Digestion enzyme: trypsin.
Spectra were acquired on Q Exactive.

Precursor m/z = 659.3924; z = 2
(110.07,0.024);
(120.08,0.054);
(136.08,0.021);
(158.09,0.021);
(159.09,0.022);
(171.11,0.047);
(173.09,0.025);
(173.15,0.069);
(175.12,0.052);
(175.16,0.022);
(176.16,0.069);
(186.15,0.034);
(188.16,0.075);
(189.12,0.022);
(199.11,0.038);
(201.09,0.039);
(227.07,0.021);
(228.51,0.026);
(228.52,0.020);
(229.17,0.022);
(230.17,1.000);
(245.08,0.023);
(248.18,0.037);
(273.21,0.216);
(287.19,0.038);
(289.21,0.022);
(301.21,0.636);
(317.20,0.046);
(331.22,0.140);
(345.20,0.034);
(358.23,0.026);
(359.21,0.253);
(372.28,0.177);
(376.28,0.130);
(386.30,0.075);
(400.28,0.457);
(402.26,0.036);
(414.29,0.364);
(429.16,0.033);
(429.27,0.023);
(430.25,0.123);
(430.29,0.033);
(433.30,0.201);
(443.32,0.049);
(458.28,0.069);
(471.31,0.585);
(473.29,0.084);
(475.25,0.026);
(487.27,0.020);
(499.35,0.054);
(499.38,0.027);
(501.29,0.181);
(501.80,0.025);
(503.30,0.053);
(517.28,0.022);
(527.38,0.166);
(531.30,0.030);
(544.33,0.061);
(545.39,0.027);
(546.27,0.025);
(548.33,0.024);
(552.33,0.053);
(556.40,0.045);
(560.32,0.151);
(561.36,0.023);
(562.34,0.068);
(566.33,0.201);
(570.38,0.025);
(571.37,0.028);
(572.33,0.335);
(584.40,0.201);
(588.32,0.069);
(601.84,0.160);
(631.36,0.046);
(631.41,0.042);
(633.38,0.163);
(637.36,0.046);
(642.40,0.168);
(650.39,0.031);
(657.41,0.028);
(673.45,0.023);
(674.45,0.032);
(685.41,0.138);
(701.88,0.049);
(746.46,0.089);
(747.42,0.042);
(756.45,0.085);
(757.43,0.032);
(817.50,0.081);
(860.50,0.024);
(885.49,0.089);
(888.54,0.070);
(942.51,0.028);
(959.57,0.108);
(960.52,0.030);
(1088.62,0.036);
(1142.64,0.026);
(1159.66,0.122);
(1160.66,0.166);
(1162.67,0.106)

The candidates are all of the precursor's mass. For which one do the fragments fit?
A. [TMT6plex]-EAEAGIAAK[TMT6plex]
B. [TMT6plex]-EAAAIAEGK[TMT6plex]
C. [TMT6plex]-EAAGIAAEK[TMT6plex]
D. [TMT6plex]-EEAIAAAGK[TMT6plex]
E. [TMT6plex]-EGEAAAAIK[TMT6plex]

B = [TMT6plex]-EAAAIAEGK[TMT6plex]. b and y ion matches: 6 for A, 16 for B, 8 for C, 6 for D and 4 for E.

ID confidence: 0.99
Ions assigned: intact tag 230.17, a1 331.22, b1 359.21, y1 376.28, a2 402.26, b2 430.25, y2 433.30, a3 473.29, b3 501.29, y3-H2O 544.33, y3 562.34, b4 572.33, y4 633.38, precursor-H2O 2+ 650.39, a5 657.41, b5 685.41, y5 746.46, b6 756.45, y6 817.50, b7 885.49, y7 888.54, b8 942.51, y8 959.57